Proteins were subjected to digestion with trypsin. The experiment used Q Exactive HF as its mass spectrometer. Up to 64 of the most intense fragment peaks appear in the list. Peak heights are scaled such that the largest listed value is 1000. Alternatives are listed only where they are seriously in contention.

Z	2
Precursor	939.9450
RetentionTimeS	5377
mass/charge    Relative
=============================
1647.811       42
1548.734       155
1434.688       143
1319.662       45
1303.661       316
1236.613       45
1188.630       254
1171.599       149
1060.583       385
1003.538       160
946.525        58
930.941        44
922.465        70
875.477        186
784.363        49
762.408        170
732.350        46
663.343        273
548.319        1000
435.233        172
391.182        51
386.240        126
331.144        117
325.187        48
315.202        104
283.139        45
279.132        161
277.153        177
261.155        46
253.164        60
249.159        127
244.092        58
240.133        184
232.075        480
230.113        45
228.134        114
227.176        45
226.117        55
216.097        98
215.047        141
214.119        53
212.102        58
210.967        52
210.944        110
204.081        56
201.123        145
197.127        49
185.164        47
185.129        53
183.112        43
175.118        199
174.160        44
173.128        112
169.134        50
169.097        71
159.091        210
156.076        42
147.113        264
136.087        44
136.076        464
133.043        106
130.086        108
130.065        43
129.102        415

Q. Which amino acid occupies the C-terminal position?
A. Y, that is, tyrosine.

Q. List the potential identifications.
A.
#1 AC(cam)VNMDQGGAIVDLRPY (99%)

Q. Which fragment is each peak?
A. y4 = 548.319, b2 = 232.075, Y immonium = 136.076, y10 = 1060.583, y12 = 1303.661, y5 = 663.343, y11 = 1188.630, y3 = 435.233, y6 = 762.408, y2 = 279.132, y9 = 1003.538, y14 = 1548.734, y11-NH3 = 1171.599, y13 = 1434.688, b3 = 331.144, C(cam) immonium = 133.043, internal-DQ-CO = 216.097, y8 = 946.525, internal-DQ = 244.092, a2 = 204.081, internal-AI = 185.129, internal-VN = 214.119, prec-H2O^2 = 930.941, y15 = 1647.811

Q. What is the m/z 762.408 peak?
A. The signal at m/z 762.408 corresponds to y6, namely the last 6 residues (VDLRPY), charge 1+.

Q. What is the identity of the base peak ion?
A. mz=548.319; ion=y4; description=the last 4 residues (LRPY), charge 1+

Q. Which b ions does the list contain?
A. b2 and b3.